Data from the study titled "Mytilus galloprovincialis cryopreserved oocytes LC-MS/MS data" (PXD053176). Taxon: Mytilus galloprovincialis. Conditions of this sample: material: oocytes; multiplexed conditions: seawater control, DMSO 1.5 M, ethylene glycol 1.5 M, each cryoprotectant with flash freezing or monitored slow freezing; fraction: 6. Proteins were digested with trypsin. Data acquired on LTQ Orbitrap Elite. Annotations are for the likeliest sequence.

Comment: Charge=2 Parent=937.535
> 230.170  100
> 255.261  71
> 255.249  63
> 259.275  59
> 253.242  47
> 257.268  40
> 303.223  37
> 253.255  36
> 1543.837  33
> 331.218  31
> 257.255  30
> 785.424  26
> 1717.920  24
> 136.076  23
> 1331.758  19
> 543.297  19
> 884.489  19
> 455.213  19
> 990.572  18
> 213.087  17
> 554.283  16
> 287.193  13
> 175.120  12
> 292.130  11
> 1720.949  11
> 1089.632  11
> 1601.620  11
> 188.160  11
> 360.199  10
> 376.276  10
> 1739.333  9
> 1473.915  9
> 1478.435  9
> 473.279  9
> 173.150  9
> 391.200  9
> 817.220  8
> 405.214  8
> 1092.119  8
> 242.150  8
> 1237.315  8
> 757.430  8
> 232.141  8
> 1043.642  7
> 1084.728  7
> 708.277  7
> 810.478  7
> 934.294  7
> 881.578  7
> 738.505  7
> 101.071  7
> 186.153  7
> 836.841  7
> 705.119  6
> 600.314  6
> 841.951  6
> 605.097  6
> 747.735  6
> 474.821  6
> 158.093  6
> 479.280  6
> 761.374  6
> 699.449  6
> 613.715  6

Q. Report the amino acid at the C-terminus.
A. Arginine, i.e. R.

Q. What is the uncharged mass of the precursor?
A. 1873.055 Da, the result of (m/z minus 1.00728) times 2.

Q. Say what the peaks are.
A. 175.12: y1 +R, 232.14: y2 +G, 360.20: y3 +Q, 473.28: y4 +I, 699.45: y6 +IL, 990.57: y8 +YQ, 1089.63: y9 +V, 1331.76: y11 +LE, 1543.84: y13 +PD, 331.22: b1 +[+229.1629]-T, 543.30: b3 +PD, 785.42: b5 +LE, 884.49: b6 +V, 158.09: y1-17, 810.48: y7-17, 303.22: a1, 757.43: a5, 391.20: internal VYQ, 405.21: internal YQI, 455.21: internal PDLE, 554.28: internal PDLEV, 101.07: imm Q, 136.08: imm Y, 230.17: intact tag

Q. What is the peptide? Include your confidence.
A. {"[+229.1629]-TPDLEVYQILIQGR": 0.99}

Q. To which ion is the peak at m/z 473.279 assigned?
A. For m/z 473.279, the assignment is y4: the last 4 residues (IQGR), charge 1+.